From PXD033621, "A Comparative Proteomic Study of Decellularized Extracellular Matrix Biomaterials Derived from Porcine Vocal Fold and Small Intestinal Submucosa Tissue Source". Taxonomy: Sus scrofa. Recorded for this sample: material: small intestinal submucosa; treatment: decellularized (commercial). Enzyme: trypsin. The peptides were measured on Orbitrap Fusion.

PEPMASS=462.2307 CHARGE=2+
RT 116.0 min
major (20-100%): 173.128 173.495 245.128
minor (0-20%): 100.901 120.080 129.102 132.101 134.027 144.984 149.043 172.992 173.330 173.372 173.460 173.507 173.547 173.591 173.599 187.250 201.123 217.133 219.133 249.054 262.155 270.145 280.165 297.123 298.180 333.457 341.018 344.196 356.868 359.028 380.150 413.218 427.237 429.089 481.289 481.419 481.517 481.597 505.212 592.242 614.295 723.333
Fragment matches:
* 132.101 = y1
* 219.133 = y2
* 380.150 = y3
* 723.333 = y6
* 201.123 = b2
* 298.180 = b3
* 280.165 = b3-H2O
* 427.237 = b4-H2O
* 173.128 = a2
* 344.196 = int PFV
* 505.212 = int PFVC(cm)
* 592.242 = int PFVC(cm)S
* 120.080 = imm F
Top hit: SLPFVC(cm)SI
Est. probability: 98%
PTMs: carboxymethylation on C6 | Formula: C42H66N8O13S | Calculated monoisotopic mass: 922.4470 Da | Cleavages seen: 5 of 7 | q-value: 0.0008 | Observed mass: 922.447 Da